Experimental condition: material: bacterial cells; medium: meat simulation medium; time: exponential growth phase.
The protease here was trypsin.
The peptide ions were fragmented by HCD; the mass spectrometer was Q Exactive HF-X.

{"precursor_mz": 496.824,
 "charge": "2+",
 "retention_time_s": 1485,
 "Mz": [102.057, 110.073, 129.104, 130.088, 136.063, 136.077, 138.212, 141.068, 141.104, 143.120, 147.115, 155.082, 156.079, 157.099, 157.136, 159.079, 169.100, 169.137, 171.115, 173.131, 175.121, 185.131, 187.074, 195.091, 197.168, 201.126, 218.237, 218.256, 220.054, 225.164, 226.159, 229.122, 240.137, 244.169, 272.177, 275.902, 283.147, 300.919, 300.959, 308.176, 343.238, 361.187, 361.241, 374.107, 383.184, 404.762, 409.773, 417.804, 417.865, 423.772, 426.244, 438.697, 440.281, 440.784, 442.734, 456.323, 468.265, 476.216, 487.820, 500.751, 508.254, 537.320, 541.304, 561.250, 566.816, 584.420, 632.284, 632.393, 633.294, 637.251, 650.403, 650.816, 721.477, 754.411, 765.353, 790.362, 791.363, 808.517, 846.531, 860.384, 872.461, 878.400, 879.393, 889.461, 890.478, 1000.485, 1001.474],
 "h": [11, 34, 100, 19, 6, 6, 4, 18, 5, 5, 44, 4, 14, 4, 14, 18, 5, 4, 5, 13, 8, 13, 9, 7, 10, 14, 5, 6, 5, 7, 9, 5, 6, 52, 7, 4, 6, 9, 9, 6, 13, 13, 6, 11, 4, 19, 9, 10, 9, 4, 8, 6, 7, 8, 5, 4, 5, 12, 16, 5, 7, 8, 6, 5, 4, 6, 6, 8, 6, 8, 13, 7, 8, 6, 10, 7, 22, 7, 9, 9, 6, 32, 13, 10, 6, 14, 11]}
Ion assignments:
147.115,y1
343.238,y3
456.323,y4
584.420,y5
721.477,y6
361.241,y6++
808.517,y7
404.762,y7++
440.281,y8++
185.131,b2
537.320,b5
650.403,b6
846.531,b8
423.772,b8++
129.104,y1-H2O
130.088,y1-NH3
632.393,b6-H2O
157.136,a2
244.169,a3
487.820,prec-H2O++
110.073,Imm-H
440.784,y8++ 13C
Leading candidate: LASHKLPVK (prob. 99%)
PTMs: none | Elemental formula: C46H81N13O11 | Matched intensity: 43% | Bond coverage: 7 of 8 | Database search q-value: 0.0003 | Precursor neutral mass: 991.633 Da | Order taken from the database: P7-V8